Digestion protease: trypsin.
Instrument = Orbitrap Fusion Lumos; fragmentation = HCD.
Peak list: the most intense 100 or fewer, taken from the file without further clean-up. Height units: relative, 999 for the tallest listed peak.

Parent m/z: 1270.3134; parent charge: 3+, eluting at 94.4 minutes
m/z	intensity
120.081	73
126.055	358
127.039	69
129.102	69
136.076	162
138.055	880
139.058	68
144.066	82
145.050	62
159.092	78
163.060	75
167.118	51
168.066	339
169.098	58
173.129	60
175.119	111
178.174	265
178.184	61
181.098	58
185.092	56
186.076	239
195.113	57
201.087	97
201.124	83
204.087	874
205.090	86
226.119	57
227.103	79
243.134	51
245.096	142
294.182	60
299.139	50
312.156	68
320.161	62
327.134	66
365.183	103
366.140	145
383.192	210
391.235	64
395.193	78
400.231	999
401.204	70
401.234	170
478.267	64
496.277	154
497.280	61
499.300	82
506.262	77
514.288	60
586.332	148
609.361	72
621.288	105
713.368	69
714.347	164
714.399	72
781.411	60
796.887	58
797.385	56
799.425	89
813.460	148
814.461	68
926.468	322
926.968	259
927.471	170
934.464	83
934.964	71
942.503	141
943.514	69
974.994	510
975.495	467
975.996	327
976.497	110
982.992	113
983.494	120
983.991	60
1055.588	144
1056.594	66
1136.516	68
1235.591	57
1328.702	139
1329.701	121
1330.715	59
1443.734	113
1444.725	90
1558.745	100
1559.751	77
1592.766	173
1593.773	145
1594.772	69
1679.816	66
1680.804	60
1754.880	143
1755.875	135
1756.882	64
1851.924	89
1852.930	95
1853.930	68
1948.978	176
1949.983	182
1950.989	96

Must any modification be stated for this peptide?
Yes. Reportable: oxidation on M18 and deamidation on Q28.

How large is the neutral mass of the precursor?
From (m/z − 1.00728) × 3 we get 3807.918 Da.

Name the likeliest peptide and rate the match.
{"EALSIIGDINTTTVSTPM(+15.99)PPPVDDSWLQ(+0.98)VQSVPAGR": "confident, 98%"}

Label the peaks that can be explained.
imm(W) = 159.09; internal PP-CO = 167.12; internal PA = 169.10; internal LS-CO = 173.13; y1 = 175.12; internal PP = 195.11; b2 = 201.09; internal LS = 201.12; internal PAG = 226.12; internal LQ(+0.98) = 243.13; internal PM(+15.99) = 245.10; internal PPV = 294.18; internal PVD = 312.16; b4-H2O = 383.19; internal PPPV = 391.24; y4 = 400.23; b4 = 401.20; y4 iso1 = 401.23; b5-H2O = 496.28; b5-H2O iso1 = 497.28; y5 = 499.30; internal PPPVD = 506.26; b5 = 514.29; y6 = 586.33; b6-H2O = 609.36; internal PPPVDD = 621.29; y13-H2O 2+ = 713.37; b8-H2O = 781.41; b8 = 799.43; y8 = 813.46; y8 iso1 = 814.46; y17 2+ = 926.47; y17 2+ iso1 = 926.97; y17 2+ iso2 = 927.47; y9 = 942.50; y9 iso1 = 943.51; y18 2+ = 974.99; y18 2+ iso1 = 975.50; y18 2+ iso2 = 976.00; y18 2+ iso3 = 976.50; y10 = 1055.59; y10 iso1 = 1056.59; y12 = 1328.70; y12 iso1 = 1329.70; y12 iso2 = 1330.72; y13 = 1443.73; y14 = 1558.75; y14 iso1 = 1559.75; y16 = 1754.88; y16 iso1 = 1755.88; y16 iso2 = 1756.88; y17 = 1851.92; y17 iso1 = 1852.93; y17 iso2 = 1853.93; y18 = 1948.98; y18 iso1 = 1949.98; y18 iso2 = 1950.99

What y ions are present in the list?
y1, y4, y5, y6, y8, y9, y10, y12, y13, y14, y16, y17 and y18.

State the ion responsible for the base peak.
m/z: 400.231 | Ion: y4 | Description: the last 4 residues (PAGR), charge 1+

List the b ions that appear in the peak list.
b2, b4, b5 and b8.